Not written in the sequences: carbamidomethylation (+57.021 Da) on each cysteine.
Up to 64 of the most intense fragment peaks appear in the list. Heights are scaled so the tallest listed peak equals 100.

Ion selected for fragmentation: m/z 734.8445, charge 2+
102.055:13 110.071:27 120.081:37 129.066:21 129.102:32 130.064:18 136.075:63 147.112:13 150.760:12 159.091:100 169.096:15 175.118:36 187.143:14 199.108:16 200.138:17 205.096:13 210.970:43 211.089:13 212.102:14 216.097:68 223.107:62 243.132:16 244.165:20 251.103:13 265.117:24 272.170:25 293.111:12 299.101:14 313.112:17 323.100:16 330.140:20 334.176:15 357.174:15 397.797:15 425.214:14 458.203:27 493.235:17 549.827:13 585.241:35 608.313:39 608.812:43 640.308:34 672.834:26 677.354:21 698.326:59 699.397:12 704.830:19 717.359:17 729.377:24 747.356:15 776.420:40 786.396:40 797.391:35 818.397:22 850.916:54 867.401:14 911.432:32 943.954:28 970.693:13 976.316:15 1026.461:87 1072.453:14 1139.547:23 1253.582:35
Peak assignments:
175.118	y1
425.214	y3
585.241	y4
698.326	y5
797.391	y6
911.432	y7
1026.461	y8
1139.547	y9
1253.582	y10
216.097	b2
330.140	b3
313.112	b3-NH3
136.075	Y immonium
Candidate sequences:
1) TNNLDNVICSYR, 99%
Modified residues: only the fixed ones; Molecular formula: C60H97N19O22S; Calculated mass: 1467.6776 Da; Error: -2.2 ppm; Backbone bonds with an ion: 9 of 11; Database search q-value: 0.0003; Source protein: Anthrax toxin receptor 1-like (LOC116308319, A0A6P8JDL8); Neutral mass: 1467.674 Da

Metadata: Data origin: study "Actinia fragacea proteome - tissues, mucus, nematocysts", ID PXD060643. Sample from Actinia fragacea. Sample details: extract: SDT buffer protein extract, trypsin digest. Protein cleavage by trypsin. Spectra were acquired by HCD fragmentation; the instrument was Q Exactive HF.